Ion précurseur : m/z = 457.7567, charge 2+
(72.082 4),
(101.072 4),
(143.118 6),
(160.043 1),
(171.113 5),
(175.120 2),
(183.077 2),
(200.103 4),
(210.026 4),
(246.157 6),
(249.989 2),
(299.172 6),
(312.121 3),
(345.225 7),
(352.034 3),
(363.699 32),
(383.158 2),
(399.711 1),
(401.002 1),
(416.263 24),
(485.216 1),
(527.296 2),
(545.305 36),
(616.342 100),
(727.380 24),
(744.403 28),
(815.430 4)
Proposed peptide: VAQAEAVAR
Confidence: 0.99
Also possible: none
Formula: C38H67N13O13 | Precursor mass error: +0.8 ppm | Explained intensity: 92% | Protein match: Extracellular nuclease (CMN_00751, A0AAI9EJP9) | Organism: Clavibacter nebraskensis | Neutral mass: 913.499 Da
Interpreted peaks: 72.082 -> immonium V | 101.072 -> immonium Q | 143.118 -> a2 | 171.113 -> b2 | 175.120 -> y1 | 200.103 -> internal-AQ | 246.157 -> y2 | 299.172 -> b3 | 345.225 -> y3 | 363.699 -> y7-H2O(2+) | 399.711 -> y8-NH3(2+) | 416.263 -> y4 | 527.296 -> y5-H2O | 545.305 -> y5 | 616.342 -> y6 | 727.380 -> y7-NH3 | 744.403 -> y7

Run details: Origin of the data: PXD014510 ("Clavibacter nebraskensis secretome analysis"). The sample analysed here came from Clavibacter nebraskensis NCPPB 2581. Protein digestion was performed with trypsin. Run on Q Exactive.